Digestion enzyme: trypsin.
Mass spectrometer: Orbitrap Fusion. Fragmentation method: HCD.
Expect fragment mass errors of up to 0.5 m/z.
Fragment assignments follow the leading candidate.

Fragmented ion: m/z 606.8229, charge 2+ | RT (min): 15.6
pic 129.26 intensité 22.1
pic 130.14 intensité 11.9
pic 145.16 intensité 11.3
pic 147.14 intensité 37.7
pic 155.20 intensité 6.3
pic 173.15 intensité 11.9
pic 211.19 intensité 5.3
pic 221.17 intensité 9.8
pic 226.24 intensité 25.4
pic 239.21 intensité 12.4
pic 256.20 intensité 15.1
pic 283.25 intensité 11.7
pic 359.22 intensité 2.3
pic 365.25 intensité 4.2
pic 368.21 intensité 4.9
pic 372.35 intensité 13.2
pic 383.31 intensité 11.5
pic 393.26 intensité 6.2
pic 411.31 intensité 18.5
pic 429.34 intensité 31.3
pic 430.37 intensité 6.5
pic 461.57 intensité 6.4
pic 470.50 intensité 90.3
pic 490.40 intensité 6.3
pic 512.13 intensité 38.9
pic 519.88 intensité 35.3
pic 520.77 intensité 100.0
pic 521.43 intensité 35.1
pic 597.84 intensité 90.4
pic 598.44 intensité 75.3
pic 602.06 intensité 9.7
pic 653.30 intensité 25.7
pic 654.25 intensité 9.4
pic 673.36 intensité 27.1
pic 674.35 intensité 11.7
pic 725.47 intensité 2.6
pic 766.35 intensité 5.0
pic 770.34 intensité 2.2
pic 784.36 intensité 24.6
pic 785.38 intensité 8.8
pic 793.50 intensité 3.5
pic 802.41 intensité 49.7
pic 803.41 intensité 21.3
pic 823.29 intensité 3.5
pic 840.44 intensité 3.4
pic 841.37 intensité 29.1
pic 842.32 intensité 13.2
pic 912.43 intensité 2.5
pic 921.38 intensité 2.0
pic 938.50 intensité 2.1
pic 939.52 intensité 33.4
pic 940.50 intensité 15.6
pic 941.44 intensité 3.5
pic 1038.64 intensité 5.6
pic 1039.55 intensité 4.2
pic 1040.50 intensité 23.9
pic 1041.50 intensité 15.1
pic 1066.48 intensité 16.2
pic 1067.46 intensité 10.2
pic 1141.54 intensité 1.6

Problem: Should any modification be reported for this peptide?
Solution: None to report.

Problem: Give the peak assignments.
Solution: 147.14 = y1, 372.35 = y3, 429.34 = y4, 673.36 = y6, 802.41 = y7, 939.52 = y8, 470.50 = y8^2+, 1040.50 = y9, 520.77 = y9^2+, 1141.54 = y10, 173.15 = b2, 653.30 = b6, 784.36 = b7, 841.37 = b8, 938.50 = b9, 1066.48 = b10, 155.20 = b2-H2O, 256.20 = b3-H2O, 393.26 = b4-H2O, 766.35 = b7-H2O, 823.29 = b8-H2O, 145.16 = a2, 411.31 = b4 or y4-H2O, 597.84 = p-H2O^2+, 430.37 = y4 isotope, 654.25 = b6 isotope, 674.35 = y6 isotope, 803.41 = y7 isotope, 842.32 = b8 isotope, 940.50 = y8 isotope, 1041.50 = y9 isotope, 1067.46 = b10 isotope

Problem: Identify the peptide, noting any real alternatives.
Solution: ATTHEIMGPKK, probability 0.99

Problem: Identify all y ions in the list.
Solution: y1, y3, y4, y6, y7, y8, y9 and y10.